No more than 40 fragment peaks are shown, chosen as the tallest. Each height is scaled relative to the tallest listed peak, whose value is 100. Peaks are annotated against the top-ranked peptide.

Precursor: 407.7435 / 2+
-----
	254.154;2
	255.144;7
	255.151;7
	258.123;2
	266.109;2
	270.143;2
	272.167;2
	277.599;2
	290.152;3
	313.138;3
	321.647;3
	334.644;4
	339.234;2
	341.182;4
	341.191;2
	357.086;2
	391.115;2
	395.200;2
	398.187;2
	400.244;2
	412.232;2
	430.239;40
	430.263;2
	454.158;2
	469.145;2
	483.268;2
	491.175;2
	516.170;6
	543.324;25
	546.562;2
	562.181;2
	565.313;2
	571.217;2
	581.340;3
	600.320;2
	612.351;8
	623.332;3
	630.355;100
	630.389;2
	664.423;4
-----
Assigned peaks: b3-H2O = 254.154 | y2-NH3 = 255.144 | y2 = 272.167 | y4-H2O = 412.232 | y4 = 430.239 | b6 = 543.324 | y6-H2O = 612.351 | y6 = 630.355
Interpretation: AISLSAPR
ID confidence: high
Competing matches: n/a
PTMs: none
Formula: C35H63N11O11
Calculated monoisotopic mass: 813.4709 Da
Explained intensity: 69%
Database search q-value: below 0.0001
Source protein: Cell division protein FtsZ (ftsZ, B8H080)
Location: 2-9
Taxon: Caulobacter vibrioides
Order not fixed by the main ion series: A1-I2, S3-L4, S5-A6, P7-R8

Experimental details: The sample derives from Caulobacter vibrioides NA1000. Sample details: strain: NA1000; material: whole cells. The protease used was trypsin. Spectra were acquired on timsTOF Pro.